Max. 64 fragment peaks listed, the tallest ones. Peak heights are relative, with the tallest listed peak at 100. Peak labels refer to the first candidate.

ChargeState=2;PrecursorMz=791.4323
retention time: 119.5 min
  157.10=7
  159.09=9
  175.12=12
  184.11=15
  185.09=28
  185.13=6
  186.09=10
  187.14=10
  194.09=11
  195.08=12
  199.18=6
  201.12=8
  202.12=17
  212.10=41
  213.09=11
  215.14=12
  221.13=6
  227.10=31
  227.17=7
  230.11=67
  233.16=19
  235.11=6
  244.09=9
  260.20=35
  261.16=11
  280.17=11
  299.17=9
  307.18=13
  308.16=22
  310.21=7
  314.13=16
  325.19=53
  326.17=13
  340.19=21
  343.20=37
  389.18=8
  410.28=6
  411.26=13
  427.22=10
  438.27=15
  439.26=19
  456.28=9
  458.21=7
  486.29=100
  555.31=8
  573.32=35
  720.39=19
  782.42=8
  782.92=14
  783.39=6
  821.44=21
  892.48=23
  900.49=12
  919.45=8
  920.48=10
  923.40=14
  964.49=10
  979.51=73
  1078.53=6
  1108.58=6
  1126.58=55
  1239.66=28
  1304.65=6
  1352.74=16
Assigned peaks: 157.10 [internal SP-28]; 185.09 [internal SP]; 187.14 [internal TL-28]; 199.18 [internal LL-28]; 202.12 [a2]; 212.10 [b2-18]; 213.09 [b2-17]; 215.14 [internal TL]; 227.10 [internal PE]; 227.17 [internal LL]; 230.11 [b2]; 233.16 [internal LF-28]; 235.11 [internal FS]; 260.20 [y2]; 261.16 [internal LF]; 314.13 [internal SPE]; 325.19 [b3-18]; 326.17 [b3-17]; 340.19 [internal PEI]; 343.20 [b3]; 427.22 [internal SPEI]; 438.27 [b4-18]; 439.26 [b4-17]; 456.28 [b4]; 486.29 [y4]; 555.31 [y5-18]; 573.32 [y5]; 720.39 [y6]; 782.42 [parent-18^2]; 782.92 [parent-17^2]; 821.44 [y7]; 892.48 [y8]; 979.51 [y9]; 1108.58 [y10-18]; 1126.58 [y10]; 1239.66 [y11]; 1304.65 [b12-18]; 1352.74 [y12]
Putative peptide: QTLLFSATFSPEIK [confident]
Mods: none | Precursor error: +3.2 ppm | Species: Cupriavidus metallidurans | Order taken from the database: Q1-T2, P11-E12, I13-K14

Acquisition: The sample material stems from Cupriavidus metallidurans CH34. Sample conditions: medium: Tris-buffered mineral salt medium with sodium gluconate. Digestion: trypsin. Spectra from Orbitrap Exploris 480, fragmentation method HCD.